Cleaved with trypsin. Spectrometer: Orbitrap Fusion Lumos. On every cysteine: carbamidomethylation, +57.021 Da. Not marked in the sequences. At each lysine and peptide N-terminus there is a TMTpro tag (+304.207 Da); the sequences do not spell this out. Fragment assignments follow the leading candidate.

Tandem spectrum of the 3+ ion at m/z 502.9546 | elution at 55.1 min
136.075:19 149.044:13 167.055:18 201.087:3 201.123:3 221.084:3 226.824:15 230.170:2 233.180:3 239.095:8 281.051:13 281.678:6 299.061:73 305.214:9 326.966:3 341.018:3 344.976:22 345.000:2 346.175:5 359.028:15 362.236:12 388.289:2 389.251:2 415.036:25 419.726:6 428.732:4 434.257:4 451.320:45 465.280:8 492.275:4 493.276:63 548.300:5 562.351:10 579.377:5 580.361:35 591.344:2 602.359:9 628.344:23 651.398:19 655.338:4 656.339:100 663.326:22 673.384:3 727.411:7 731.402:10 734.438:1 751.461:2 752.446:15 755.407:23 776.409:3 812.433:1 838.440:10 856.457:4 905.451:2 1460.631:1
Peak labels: 451.320 is y1; 580.361 is y2; 651.398 is y3; 752.446 is y4; 362.236 is b1; 493.276 is b2; 656.339 is b3; 755.407 is b4; 856.457 is b5; 562.351 is y2-H2O; 734.438 is y4-H2O; 838.440 is b5-H2O; 465.280 is a2; 628.344 is a3; 727.411 is a4; 201.087 is internal AQ[Deamidated]; 201.123 is internal VT; 136.075 is imm(Y); 305.214 is intact tag
Possible identities: {"GMYVTAQ[Deamidated]K": "firm, 98%"}
PTMs: deamidation on Q7
Calculated mass: 1505.8409 Da
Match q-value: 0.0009
Precursor neutral mass: 1505.842 Da
Stretches of unproven order: none